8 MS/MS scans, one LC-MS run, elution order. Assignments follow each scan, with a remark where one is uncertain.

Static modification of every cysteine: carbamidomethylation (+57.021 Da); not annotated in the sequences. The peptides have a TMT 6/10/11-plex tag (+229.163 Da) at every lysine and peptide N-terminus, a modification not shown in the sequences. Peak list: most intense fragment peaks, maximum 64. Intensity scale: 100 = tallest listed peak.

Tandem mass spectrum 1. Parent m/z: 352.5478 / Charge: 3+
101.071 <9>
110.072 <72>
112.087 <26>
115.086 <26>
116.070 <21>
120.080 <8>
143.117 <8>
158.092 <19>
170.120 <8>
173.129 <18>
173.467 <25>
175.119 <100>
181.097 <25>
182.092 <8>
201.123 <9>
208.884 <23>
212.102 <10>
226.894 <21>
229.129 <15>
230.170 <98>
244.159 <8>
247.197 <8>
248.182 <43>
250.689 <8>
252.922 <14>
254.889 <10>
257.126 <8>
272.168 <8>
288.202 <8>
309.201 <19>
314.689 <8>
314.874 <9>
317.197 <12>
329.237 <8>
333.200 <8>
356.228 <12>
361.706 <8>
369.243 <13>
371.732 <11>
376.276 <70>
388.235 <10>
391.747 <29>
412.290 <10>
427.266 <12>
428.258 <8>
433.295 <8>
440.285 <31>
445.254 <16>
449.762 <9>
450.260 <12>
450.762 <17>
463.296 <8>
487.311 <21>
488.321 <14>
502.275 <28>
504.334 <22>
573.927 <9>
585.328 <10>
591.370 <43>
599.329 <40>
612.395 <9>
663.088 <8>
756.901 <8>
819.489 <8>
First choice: not identified

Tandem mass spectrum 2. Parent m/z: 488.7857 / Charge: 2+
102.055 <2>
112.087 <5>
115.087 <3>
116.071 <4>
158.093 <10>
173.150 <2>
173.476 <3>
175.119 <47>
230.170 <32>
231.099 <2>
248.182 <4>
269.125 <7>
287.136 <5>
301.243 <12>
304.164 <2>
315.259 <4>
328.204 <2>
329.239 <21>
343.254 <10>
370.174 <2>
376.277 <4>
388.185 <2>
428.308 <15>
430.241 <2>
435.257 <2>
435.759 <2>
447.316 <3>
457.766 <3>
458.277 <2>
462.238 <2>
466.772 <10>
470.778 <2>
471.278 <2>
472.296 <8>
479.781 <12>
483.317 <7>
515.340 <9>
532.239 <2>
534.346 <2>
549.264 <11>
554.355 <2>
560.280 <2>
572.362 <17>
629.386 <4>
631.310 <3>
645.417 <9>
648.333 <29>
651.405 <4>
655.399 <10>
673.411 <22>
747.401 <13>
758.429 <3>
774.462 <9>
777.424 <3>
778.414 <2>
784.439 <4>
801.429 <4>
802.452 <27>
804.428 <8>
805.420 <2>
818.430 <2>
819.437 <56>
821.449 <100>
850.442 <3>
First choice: VVSGTER
Conf.: 85%
Calculated mass: 975.5552 Da
Matched intensity: 52%
Cleavages seen: 6 of 6
Fragment matches: Imm-E = 102.055, Imm-R-NH3 = 112.087, y1-NH3 = 158.093, y1 = 175.119, intact tag = 230.170, int(TE) = 231.099, y2-NH3 = 287.136, a1 = 301.243, y2 = 304.164, b1 = 329.239, y3-NH3 = 388.185, b2 = 428.308, parent-H2O++ = 479.781, b3 = 515.340, y5-NH3 = 532.239, y5 = 549.264, b4-H2O = 554.355, b4 = 572.362, y6-NH3 = 631.310, a5 = 645.417, y6 = 648.333, b5-H2O = 655.399, b5 = 673.411, a6 = 774.462, b6-H2O = 784.439, b6 = 802.452

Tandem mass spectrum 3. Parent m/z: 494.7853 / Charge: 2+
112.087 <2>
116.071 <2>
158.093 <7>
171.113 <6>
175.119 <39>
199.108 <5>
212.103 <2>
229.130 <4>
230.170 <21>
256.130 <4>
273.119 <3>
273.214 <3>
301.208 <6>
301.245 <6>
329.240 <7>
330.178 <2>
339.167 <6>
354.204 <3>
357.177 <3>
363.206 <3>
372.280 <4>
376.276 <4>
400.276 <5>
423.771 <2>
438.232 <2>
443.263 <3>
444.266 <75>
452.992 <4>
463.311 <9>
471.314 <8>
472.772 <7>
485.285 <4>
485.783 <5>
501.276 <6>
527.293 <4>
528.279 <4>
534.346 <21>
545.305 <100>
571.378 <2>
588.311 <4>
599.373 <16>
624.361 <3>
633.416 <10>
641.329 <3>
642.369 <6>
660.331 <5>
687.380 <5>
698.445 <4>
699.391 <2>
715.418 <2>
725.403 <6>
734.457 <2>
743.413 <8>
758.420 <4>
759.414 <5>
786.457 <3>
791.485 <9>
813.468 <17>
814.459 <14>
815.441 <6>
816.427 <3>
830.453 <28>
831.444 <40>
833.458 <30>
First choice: VDPTTAR
Conf.: 75%
Fragment matches: Imm-R-NH3 = 112.087, y1-NH3 = 158.093, int(PT-CO) = 171.113, y1 = 175.119, int(PT) = 199.108, y2-NH3 = 229.130, intact tag = 230.170, a1 = 301.245, b1 = 329.240, y3-NH3 = 330.178, b2 = 444.266, parent-H2O++ = 485.783, y5-H2O = 527.293, y5-NH3 = 528.279, y5 = 545.305, b4-H2O = 624.361, b4 = 642.369, y6 = 660.331, a5 = 715.418, b5-H2O = 725.403, b5 = 743.413, a6 = 786.457, b6 = 814.459

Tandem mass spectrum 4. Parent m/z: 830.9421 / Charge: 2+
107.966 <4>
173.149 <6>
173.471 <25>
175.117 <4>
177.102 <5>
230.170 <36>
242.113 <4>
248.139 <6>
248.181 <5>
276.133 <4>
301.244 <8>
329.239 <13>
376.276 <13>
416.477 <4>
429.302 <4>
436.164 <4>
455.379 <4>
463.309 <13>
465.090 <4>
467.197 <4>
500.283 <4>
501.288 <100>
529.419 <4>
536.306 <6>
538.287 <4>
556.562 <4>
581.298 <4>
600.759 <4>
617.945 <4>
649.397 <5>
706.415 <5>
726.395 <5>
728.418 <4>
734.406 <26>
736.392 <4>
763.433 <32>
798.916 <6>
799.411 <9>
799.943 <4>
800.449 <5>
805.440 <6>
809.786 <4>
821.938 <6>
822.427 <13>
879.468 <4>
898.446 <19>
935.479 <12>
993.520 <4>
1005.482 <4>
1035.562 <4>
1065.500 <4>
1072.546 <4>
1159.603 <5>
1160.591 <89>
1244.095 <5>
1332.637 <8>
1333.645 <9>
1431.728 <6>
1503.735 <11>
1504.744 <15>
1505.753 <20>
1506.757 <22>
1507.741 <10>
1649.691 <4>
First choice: VGDPQGDGGWSK
Conf.: 95%
Calculated mass: 1659.8622 Da
Matched intensity: 55%
Cleavages seen: 7 of 11
Fragment matches: intact tag = 230.170, a1 = 301.244, b1 = 329.239, y1 = 376.276, y2 = 463.309, b3 = 501.288, y4 = 706.415, b5 = 726.395, y5 = 763.433, parent-H2O++ = 821.938, parent-NH3++ = 822.427, b7 = 898.446, y7 = 935.479, y9 = 1160.591, y11 = 1332.637, y11 isotope = 1333.645

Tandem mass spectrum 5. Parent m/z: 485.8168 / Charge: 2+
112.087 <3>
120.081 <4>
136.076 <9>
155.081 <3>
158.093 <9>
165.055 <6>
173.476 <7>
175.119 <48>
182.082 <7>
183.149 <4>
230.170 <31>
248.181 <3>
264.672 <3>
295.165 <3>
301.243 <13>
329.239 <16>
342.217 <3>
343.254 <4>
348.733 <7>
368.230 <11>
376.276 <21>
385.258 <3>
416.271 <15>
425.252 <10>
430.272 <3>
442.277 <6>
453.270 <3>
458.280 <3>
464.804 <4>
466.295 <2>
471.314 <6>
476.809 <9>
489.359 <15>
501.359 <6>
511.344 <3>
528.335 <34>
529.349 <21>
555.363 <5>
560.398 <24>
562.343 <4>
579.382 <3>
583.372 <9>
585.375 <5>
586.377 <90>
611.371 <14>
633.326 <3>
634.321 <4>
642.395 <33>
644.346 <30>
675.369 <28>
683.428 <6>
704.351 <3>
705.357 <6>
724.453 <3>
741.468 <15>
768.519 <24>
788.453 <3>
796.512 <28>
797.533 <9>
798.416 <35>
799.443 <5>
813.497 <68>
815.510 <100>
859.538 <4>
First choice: VSLGPLR
Conf.: 90%
Calculated mass: 969.6174 Da
Matched intensity: 42%
Cleavages seen: 6 of 6
Fragment matches: Imm-R-NH3 = 112.087, y1-NH3 = 158.093, y1 = 175.119, intact tag = 230.170, a1 = 301.243, b1 = 329.239, y3-NH3 = 368.230, y3 = 385.258, b2 = 416.271, y4-NH3 = 425.252, y4 = 442.277, parent-H2O++ = 476.809, a3 = 501.359, b3-H2O = 511.344, b3 = 529.349, y5 = 555.363, b4 = 586.377, y6 = 642.395, b5 = 683.428, a6 = 768.519, b6 = 796.512

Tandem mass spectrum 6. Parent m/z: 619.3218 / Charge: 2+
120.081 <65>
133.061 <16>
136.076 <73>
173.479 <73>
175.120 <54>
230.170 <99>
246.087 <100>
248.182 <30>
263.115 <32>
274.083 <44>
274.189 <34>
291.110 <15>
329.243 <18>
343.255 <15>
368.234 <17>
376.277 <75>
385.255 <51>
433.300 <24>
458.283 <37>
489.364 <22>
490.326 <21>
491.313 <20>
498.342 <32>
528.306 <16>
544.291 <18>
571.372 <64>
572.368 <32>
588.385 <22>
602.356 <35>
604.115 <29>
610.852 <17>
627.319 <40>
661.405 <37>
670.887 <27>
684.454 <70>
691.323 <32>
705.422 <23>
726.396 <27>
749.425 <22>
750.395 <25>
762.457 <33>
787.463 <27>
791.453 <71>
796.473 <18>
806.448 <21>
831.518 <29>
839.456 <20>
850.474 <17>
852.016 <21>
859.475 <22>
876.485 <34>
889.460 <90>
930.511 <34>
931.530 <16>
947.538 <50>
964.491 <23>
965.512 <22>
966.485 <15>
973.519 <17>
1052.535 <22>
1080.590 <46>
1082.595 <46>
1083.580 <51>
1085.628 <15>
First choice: not identified

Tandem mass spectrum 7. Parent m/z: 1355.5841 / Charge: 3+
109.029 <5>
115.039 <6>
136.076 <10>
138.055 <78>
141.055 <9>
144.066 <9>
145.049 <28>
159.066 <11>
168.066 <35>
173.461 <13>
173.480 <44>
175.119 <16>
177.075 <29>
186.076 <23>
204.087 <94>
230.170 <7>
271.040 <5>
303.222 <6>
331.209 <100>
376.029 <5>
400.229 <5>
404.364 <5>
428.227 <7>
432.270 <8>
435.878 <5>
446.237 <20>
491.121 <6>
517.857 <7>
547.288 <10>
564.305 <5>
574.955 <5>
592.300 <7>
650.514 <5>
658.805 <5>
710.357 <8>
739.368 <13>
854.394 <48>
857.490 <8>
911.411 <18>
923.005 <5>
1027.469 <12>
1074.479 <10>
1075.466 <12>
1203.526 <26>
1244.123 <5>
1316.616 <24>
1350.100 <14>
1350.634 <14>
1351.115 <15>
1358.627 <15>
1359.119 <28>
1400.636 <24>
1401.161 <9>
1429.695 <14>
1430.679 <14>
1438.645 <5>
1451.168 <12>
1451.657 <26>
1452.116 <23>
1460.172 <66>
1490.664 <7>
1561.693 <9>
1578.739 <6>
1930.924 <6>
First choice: none found

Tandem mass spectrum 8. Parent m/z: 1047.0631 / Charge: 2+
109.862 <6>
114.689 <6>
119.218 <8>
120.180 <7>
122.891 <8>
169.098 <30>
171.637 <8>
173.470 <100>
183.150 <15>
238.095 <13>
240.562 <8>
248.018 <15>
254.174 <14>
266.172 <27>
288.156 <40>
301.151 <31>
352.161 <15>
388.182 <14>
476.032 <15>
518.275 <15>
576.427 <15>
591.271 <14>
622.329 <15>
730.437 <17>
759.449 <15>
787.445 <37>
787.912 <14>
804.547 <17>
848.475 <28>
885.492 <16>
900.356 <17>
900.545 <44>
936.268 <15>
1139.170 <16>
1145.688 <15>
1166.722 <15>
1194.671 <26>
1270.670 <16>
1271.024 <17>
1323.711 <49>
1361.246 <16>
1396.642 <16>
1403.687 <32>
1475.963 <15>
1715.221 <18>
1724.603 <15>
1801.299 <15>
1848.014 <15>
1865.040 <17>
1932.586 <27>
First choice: unidentified

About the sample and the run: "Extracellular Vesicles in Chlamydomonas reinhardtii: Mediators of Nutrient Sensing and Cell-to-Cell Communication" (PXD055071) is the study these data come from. Sample species: Chlamydomonas reinhardtii. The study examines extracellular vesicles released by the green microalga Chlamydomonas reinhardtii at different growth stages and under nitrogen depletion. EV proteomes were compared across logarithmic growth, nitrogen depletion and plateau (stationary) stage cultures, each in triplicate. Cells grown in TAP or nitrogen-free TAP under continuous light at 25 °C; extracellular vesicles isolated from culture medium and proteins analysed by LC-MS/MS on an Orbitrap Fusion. Protein cleavage by trypsin. The measurements used Orbitrap Fusion as the mass spectrometer and HCD for fragmentation.